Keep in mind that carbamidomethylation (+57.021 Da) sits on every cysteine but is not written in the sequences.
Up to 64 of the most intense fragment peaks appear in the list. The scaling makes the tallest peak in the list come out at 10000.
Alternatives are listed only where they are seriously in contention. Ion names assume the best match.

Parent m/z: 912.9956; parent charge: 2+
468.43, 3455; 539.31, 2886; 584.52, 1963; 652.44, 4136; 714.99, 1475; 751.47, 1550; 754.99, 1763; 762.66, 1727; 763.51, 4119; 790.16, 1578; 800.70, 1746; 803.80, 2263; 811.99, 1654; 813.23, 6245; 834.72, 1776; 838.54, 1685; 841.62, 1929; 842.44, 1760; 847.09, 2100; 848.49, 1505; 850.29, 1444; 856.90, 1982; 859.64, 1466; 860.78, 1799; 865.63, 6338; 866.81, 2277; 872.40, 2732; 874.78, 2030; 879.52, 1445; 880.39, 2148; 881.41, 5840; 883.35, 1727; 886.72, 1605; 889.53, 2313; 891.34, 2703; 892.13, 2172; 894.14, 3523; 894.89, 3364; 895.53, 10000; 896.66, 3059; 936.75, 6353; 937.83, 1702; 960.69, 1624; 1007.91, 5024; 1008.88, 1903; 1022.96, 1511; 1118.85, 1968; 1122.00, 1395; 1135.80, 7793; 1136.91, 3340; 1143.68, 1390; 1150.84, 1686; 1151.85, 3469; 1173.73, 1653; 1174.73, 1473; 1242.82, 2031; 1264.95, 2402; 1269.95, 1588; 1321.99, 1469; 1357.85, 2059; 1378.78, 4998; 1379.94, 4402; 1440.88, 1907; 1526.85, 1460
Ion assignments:
y4	468.43
y5	539.31
y6	652.44
y7	751.47
y15^2	763.51
y16^2	813.23
y17^2	856.90
y8	865.63
y8 iso1	866.81
b9-NH3	872.40
b9	889.53
y9	936.75
y9 iso1	937.83
b10	960.69
y10	1007.91
y10 iso1	1008.88
y11-NH3	1118.85
y11	1135.80
y11 iso1	1136.91
b12	1173.73
b12 iso1	1174.73
y12	1264.95
y13	1321.99
b14	1357.85
y14	1378.78
y14 iso1	1379.94
b15-H2O	1440.88
Likeliest peptide: ISVM[+15.9949]GGEQAANVLATITK[+6.0201], secure
Mods: oxidation on M4 and a heavy SILAC label on K18
Monoisotopic mass: 1823.9758 Da
Mass error: +0.4 ppm
Matched intensity: 51%
From protein: Methylcrotonoyl-CoA carboxylase beta chain, mitochondrial (MCCC2, Q9HCC0)
Residues: 470-487
Species: Homo sapiens

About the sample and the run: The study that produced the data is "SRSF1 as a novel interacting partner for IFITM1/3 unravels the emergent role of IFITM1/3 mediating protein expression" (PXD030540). The sample under study is from Homo sapiens. Streptavidin pull-down of SBP-IFITM1 or empty SBP vector from SILAC-labelled SiHa cells; light and heavy eluates mixed; FASP trypsin digestion; C18 desalting; nano-LC C18 (50 cm) Orbitrap Elite Top20 DDA. The sample: strain: SiHa; material: cell lysate streptavidin pull-down eluate; time: 24 h after transfection; extract: streptavidin affinity purification; silac mix: SBP-IFITM1 pull-down vs SBP-empty vector pull-down. Protein cleavage by trypsin. Instrument and fragmentation method: LTQ Orbitrap Elite, CID. Low-resolution MS/MS; allow 0.5 m/z on fragment masses.